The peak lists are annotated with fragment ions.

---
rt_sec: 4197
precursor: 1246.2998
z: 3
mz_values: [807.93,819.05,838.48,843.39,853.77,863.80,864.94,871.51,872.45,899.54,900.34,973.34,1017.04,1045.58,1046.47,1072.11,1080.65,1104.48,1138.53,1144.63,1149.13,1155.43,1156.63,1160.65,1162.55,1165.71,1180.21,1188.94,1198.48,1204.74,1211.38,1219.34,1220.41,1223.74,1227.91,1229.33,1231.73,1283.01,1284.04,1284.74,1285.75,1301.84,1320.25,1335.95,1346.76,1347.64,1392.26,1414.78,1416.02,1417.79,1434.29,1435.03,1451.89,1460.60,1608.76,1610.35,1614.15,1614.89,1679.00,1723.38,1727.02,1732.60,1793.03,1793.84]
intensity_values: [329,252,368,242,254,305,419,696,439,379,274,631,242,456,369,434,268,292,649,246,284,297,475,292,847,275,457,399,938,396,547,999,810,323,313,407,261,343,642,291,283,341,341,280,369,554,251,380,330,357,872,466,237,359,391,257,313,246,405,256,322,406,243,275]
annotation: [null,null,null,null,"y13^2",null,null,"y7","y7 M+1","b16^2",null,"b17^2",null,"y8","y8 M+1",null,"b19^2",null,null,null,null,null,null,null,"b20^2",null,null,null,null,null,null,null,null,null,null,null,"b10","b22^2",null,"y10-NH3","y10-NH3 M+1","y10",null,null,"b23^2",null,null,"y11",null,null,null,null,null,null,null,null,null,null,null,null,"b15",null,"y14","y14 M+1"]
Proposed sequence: FKDLGEEHFKGLVLIAFSQYLQQC(+71.04)PFDEHVK
How sure: possible
Observed mass: 3735.878 Da

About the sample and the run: Biological source: Staphylococcus aureus. Experimental condition: genotype: srtA deletion; treatment: albumin bait; extract: albumin pull-down. Digest: trypsin. The instrument was LTQ Orbitrap Elite, and the fragmentation method was CID. Fragment masses are of low resolution, good to about 0.5 m/z.